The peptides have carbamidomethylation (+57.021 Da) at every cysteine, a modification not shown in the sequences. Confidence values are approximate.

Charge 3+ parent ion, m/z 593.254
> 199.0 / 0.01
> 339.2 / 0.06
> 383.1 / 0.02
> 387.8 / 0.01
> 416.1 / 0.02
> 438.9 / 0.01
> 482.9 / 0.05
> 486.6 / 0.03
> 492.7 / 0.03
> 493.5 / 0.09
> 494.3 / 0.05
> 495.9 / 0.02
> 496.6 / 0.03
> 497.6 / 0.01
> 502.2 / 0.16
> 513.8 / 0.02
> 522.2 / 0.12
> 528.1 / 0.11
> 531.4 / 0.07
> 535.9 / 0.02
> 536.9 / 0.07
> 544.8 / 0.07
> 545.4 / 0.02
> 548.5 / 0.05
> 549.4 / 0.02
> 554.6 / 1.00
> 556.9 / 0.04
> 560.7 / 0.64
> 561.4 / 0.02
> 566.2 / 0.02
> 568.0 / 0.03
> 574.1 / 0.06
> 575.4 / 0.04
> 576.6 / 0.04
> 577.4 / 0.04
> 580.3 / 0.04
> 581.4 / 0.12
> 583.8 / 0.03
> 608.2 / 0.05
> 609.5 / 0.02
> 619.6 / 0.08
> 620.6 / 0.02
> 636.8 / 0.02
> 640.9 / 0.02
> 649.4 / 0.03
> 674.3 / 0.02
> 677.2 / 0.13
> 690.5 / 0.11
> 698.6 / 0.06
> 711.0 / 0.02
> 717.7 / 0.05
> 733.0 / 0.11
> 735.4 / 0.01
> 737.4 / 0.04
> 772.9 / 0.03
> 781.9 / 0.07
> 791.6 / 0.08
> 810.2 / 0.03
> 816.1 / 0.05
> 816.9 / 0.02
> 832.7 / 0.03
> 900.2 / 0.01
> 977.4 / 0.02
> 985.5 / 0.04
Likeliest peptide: KSS[+79.9663]PQS[+79.9663]PDTAMDLLK (0.95)
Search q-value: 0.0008
Source protein: High mobility group protein 2-like 1 (Hmgxb4, Q80Y32)
Location: 100-114
Protein's organism: Mus musculus
Residues the ladder does not order: K1-S2, P4-Q5, P7-D8, M11-K15
Fragment matches: {"339.2": "b_6-H3PO4^2+", "493.5": "y_9-H2O^2+", "495.9": "b_9-H3PO4^2+", "502.2": "y_9^2+", "531.4": "b_10-H3PO4^2+", "536.9": "y_10-H3PO4^2+", "544.8": "b_9^2+", "560.7": "prec-H3PO4^3+", "608.2": "b_5", "619.6": "y_5", "620.6": "y_5 M+1", "649.4": "y_12-H3PO4^2+", "677.2": "b_6-H3PO4", "690.5": "y_6", "698.6": "y_12^2+", "733.0": "y_13-H3PO4^2+", "781.9": "y_13^2+", "791.6": "y_7"}

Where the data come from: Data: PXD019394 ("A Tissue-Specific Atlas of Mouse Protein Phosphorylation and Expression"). The sample was obtained from Mus musculus. The sample: run type: fraction series; material: testis; extract: phosphopeptides, SCX-IMAC enrichment; fraction: 5. Protease: trypsin. The instrument in this experiment was LTQ Orbitrap; ions were fragmented by CID. The fragment scans are low resolution (about ±0.5 m/z).